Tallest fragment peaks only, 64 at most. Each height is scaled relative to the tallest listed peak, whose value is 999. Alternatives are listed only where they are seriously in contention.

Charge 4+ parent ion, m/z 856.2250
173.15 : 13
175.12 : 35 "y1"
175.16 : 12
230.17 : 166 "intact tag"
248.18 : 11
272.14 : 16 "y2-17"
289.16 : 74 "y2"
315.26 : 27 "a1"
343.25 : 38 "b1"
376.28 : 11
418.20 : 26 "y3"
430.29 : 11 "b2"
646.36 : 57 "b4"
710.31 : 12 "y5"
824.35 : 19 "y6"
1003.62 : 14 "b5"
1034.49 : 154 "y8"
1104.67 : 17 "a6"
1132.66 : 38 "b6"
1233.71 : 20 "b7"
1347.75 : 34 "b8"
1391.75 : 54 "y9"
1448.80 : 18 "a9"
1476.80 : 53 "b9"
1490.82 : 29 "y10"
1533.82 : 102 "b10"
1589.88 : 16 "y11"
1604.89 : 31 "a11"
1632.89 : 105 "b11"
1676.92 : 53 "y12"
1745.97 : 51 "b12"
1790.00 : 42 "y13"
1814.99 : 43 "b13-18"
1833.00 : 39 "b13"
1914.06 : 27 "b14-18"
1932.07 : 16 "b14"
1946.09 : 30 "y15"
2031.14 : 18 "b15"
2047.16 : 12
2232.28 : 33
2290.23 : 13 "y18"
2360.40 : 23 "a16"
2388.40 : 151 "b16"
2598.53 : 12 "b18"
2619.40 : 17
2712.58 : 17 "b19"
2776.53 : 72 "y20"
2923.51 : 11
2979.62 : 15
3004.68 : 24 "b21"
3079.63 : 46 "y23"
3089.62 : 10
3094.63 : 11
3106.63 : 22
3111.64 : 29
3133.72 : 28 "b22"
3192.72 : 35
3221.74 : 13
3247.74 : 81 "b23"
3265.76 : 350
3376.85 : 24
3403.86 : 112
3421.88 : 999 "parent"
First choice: (+229.16)-ISTDK(+229.16)ETNEGVLSVVK(+229.16)PLNYEENR [0.99]
PTMs: a TMT 6/10/11-plex tag on the N-terminus, a TMT 6/10/11-plex tag on K5 and a TMT 6/10/11-plex tag on K16
Calculated mass: 3420.8709 Da
Matched intensity: 80%
From protein: Desmocollin-3 (DSC3, Q14574)
Protein positions: 406-429
Measured neutral mass: 3420.871 Da
Order not fixed by the main ion series: T3-D4, P17-L18, Y20-E21

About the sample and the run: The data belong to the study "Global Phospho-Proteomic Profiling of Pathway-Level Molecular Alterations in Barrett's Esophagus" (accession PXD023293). Sample origin: Homo sapiens. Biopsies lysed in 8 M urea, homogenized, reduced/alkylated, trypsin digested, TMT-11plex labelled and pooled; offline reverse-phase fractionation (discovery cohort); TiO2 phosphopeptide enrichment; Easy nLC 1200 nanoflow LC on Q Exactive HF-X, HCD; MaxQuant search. Conditions of this sample: material: esophageal biopsy; multiplexed: Barrett's esophagus, paired adjacent normal and non-Barrett's control biopsies. Enzyme used for proteolysis: trypsin. Recorded on Q Exactive HF-X. Fragment peaks have been charge-reduced to 1+ wherever their charge could be determined.